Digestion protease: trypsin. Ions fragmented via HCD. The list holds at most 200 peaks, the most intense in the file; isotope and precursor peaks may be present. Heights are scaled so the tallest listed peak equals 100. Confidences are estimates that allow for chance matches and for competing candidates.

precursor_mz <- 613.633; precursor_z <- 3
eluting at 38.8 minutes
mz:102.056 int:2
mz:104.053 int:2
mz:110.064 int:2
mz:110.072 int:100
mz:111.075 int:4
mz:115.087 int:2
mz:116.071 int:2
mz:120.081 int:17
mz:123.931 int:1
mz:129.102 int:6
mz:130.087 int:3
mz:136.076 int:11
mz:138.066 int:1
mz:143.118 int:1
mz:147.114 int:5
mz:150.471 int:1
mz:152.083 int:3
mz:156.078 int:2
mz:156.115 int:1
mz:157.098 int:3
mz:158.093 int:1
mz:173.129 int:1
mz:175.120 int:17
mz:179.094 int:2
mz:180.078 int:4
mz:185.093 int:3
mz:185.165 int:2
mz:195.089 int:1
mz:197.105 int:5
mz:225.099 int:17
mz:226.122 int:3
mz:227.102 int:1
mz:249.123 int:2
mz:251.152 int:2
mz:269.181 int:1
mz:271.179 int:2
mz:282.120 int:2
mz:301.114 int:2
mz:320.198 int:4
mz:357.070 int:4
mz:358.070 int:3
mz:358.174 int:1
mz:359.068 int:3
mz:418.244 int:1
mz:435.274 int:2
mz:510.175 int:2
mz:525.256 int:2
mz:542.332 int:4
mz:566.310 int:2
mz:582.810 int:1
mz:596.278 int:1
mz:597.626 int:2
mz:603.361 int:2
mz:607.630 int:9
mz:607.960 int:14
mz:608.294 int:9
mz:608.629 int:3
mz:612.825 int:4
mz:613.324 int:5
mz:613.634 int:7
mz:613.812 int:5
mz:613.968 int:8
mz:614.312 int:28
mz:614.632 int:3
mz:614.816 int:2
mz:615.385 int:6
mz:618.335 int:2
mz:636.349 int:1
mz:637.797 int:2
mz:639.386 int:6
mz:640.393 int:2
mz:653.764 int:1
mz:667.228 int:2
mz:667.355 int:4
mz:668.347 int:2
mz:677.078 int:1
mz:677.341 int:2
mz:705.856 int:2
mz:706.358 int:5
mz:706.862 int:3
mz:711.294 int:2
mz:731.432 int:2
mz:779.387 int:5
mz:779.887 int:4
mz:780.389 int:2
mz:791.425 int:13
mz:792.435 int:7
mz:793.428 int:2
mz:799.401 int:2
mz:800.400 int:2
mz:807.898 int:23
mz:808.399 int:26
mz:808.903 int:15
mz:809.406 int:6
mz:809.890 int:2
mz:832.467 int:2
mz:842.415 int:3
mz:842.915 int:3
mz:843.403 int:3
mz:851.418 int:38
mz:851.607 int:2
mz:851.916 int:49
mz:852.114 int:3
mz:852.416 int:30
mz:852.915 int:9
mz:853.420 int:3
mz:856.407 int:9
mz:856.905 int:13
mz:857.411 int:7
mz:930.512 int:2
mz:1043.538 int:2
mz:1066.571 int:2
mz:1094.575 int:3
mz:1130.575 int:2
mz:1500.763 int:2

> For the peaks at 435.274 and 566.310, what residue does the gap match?
The gap amounts to 131.036; the matching residue is methionine (M) at residue mass 131.040.

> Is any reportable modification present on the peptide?
The answer is no.

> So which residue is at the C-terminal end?
Arginine, symbol R.

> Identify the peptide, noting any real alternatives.
* HSGFGENYRPQMFIR (prob. 0.99)

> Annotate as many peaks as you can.
110.072 is Imm-H; 851.916 is y14++ isotope; 851.418 is y14++; 852.416 is y14++ 2nd isotope; 808.399 is y13++ isotope; 807.898 is y13++; 175.120 is y1; 225.099 is b2; 120.081 is Imm-F; 808.903 is y13++ 2nd isotope; 607.960 is precursor-NH3+++; 791.425 is y6; 136.076 is Imm-Y; 852.915 is y14++ 3rd isotope; 607.630 is precursor-H2O+++; 608.294 is precursor-NH3+++ isotope; 613.968 is precursor+++ isotope; 613.634 is precursor+++; 792.435 is y6 isotope; 809.406 is y13++ 3rd isotope; 779.387 is y12++; 197.105 is a2; 111.075 is Imm-H isotope; 779.887 is y12++ isotope; 842.415 is y14-H2O++; 842.915 is y14-H2O++ isotope; 608.629 is precursor-NH3+++ 2nd isotope; 435.274 is y3; 705.856 is y11++; 677.341 is y10++; 930.512 is y7-NH3; 282.120 is b3; 102.056 is Imm-E; 780.389 is y12++ 2nd isotope; 711.294 is b7-H2O; 301.114 is internal GEN; 271.179 is y2-NH3; 104.053 is Imm-M; 566.310 is y4; 418.244 is y3-NH3; 158.093 is y1-NH3

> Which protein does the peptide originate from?
Elongation factor Tu, mitochondrial (TUF1, P02992), residues 359 to 373.